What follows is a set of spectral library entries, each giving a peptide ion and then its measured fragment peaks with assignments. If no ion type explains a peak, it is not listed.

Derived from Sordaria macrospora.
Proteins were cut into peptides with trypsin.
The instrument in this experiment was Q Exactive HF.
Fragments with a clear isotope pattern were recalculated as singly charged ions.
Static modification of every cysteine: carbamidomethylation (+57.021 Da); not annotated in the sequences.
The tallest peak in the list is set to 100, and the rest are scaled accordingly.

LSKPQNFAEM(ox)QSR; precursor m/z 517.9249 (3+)
<pre>
120.0811;100 = immonium F
173.1290;16 = a2
175.1202;31 = y1
183.1134;9 = b2-H2O
262.1521;15 = y2
340.1617;26 = PQN internal
390.2088;22 = y3
473.2479;27 = y4-CH4SO
537.2493;31 = y4
666.2869;52 = y5
668.3685;22 = b6
673.3295;49 = y6-CH4SO
737.3245;43 = y6
934.4426;8 = y8-CH4SO
998.4415;17 = y8
1159.5421;9 = y10-CH4SO
1223.5488;52 = y10
1438.6682;21 = y12
</pre>
Est. probability: 99%

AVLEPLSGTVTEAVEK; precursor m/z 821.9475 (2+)
<pre>
129.1019;3 = y1-H2O
143.1178;12 = a2
147.1127;1 = y1
171.1130;23 = b2
183.1496;10 = PL-CO internal
201.0871;1 = EA internal
211.1443;6 = PL internal
213.1600;2 = VL internal
215.1383;4 = LE-CO internal
243.1342;14 = LE internal
276.1549;2 = y2
284.1969;22 = b3
298.1756;3 = PLS internal
300.1557;3 = EAV internal
340.1863;1 = LEP internal
375.2210;1 = y3
385.2447;5 = a4
413.2399;6 = b4
446.2592;4 = y4
606.8297;5 = y12-H2O++
676.3483;7 = y6
775.4159;3 = y7
876.4633;3 = y8
933.4888;13 = y9
1002.5103;1 = y10-H2O
1020.5195;26 = y10
1133.5978;6 = y11
1212.6371;3 = y12-H2O
1230.6578;100 = y12
1341.6783;1 = y13-H2O
1359.7057;6 = y13
1472.7712;2 = y14
</pre>
Est. probability: 99%

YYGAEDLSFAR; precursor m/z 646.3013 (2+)
<pre>
102.0554;3 = immonium E
120.0810;5 = immonium F
136.0757;81 = immonium Y
173.1288;3 = LS-CO internal
175.1192;13 = y1
201.1236;3 = LS internal
221.0928;4 = YG internal
229.1184;2 = DL internal
299.1389;66 = a2
327.1332;10 = b2
384.1546;11 = b3
393.2253;2 = y3
480.2566;8 = y4
593.3405;16 = y5
708.3672;14 = y6
837.4120;19 = y7
908.4464;10 = y8
947.4630;4 = y9-H2O
965.4691;100 = y9
1128.5316;15 = y10
</pre>
Est. probability: 99%